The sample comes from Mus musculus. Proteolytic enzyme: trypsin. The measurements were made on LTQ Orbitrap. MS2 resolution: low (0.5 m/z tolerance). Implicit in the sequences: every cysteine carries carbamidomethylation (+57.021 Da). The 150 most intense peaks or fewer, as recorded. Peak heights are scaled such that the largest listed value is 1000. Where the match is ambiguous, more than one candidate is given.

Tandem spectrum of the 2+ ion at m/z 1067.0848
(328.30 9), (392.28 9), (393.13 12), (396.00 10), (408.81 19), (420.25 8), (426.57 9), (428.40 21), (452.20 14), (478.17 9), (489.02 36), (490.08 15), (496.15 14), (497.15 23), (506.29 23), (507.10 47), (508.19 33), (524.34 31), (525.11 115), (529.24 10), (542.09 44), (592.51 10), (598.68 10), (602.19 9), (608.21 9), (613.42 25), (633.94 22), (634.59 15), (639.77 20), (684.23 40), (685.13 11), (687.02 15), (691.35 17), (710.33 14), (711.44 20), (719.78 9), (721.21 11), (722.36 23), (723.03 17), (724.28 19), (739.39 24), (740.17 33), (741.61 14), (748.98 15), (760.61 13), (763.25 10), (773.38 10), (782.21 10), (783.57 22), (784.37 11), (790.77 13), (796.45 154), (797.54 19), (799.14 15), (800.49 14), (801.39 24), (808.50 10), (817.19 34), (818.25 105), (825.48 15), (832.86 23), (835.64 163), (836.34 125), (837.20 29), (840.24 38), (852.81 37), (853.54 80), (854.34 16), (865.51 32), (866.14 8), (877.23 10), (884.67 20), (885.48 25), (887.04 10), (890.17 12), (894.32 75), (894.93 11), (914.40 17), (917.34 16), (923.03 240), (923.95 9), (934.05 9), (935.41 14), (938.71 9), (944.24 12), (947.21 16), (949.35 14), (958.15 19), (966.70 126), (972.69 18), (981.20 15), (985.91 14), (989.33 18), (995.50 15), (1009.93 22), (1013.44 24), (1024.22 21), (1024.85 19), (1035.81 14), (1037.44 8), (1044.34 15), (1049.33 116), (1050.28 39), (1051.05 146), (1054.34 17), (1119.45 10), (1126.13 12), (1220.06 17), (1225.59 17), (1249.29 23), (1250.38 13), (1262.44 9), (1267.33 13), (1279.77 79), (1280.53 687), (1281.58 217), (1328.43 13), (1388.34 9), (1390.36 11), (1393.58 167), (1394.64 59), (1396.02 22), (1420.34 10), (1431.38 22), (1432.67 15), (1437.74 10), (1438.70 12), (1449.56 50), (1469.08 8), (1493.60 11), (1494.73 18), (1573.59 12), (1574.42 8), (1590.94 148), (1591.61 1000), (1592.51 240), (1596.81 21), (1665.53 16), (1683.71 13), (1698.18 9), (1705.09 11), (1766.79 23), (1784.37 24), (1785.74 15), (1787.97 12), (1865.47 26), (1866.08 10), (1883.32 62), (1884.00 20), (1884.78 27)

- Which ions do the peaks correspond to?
  y(6) 684.23, y(12) 1280.53, y(13) +L 1393.58, y(15) +PT 1591.61, y(15)++ 796.45, y(17)++ +PV 894.32, y(18)++ +G 923.03, y(19)++ +S 966.70, y(20)++ +S 1009.93, b(6) 542.09, b(8) +PT 740.17, b(15) 1449.56, b(6)-NH3 525.11, b(9)-NH3 836.34, b(18)-H2O 1766.79, y(6) isotope 685.13, b(9)-NH3 isotope 837.20, y(12) isotope 1281.58, y(13) isotope 1394.64, y(15) isotope 1592.51

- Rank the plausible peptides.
  - NSSGPVPTLPEGITVAYTVPK(+6.02)	0.99

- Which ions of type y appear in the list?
  y6, y12, y13, y15, y17, y18, y19 and y20.

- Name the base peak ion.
  m/z 1591.61 is due to y(15), that is, the last 15 residues (PTLPEGITVAYTVPK), charge 1+.